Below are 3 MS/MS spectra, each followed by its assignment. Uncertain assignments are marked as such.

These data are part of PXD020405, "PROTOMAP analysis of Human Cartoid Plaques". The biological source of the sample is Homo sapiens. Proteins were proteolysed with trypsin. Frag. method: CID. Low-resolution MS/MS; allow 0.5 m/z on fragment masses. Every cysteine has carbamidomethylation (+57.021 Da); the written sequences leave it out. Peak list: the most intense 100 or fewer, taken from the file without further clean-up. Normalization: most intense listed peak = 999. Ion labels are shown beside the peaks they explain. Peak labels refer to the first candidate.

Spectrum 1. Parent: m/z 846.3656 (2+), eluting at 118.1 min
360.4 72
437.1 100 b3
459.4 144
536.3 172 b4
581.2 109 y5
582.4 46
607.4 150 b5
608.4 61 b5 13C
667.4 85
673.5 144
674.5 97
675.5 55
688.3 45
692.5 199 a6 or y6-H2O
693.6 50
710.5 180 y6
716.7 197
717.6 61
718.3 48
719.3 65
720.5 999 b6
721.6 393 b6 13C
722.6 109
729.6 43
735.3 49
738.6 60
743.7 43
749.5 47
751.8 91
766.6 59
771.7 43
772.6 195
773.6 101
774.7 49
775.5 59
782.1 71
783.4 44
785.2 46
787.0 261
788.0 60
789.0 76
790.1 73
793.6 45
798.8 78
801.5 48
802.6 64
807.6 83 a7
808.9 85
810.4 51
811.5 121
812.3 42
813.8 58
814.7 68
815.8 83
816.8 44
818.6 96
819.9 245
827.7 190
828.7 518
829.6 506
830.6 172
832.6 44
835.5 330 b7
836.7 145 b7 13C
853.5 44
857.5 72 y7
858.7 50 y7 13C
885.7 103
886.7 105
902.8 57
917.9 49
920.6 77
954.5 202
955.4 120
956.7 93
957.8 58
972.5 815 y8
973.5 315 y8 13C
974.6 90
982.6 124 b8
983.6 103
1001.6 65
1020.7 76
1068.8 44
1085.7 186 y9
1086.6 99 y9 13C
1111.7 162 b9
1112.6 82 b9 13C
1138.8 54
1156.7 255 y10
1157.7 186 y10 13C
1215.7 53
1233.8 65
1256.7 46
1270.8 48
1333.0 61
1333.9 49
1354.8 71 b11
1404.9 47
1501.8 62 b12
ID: LCYVALDFENEM[+15.9949]AT
Probability: 99%
Mods: oxidation on M12
Chemical formula: C73H110N16O26S2
Monoisotopic mass: 1690.7219 Da
Order taken from the database: L1-Y3, N10-E11, A13-T14

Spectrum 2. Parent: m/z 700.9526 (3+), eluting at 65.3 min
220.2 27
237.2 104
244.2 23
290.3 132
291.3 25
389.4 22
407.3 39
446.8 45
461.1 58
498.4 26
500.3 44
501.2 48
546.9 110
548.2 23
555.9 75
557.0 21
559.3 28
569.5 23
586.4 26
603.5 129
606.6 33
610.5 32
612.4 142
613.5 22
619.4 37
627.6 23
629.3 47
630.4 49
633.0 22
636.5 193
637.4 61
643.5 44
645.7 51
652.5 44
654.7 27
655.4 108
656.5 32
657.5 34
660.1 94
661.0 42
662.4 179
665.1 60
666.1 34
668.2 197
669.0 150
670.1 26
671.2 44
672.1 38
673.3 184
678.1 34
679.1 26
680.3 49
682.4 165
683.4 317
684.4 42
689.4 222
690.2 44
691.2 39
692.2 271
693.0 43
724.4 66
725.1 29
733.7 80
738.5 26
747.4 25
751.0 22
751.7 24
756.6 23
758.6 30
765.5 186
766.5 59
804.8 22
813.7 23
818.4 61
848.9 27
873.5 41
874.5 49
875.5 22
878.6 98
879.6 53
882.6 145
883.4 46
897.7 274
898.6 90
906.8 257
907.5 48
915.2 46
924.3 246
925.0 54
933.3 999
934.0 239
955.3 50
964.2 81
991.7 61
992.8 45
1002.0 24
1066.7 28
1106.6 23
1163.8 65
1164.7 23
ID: unknown

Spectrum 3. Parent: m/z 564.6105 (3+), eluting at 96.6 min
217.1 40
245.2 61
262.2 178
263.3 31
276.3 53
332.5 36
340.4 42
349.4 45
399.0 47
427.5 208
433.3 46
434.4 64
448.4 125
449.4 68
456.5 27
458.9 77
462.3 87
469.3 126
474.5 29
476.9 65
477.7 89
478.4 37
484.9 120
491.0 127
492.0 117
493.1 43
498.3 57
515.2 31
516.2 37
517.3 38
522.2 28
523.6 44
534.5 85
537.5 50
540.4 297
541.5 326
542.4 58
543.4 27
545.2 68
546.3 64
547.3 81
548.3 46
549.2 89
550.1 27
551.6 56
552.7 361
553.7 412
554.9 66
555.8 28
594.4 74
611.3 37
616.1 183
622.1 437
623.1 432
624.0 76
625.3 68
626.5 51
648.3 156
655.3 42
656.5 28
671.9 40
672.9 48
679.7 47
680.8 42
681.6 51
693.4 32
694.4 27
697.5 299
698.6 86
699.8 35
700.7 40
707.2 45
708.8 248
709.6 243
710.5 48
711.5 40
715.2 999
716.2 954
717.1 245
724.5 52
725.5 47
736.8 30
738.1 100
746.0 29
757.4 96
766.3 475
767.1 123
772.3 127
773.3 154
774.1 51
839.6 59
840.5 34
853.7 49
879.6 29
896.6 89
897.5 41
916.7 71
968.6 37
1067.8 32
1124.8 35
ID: unknown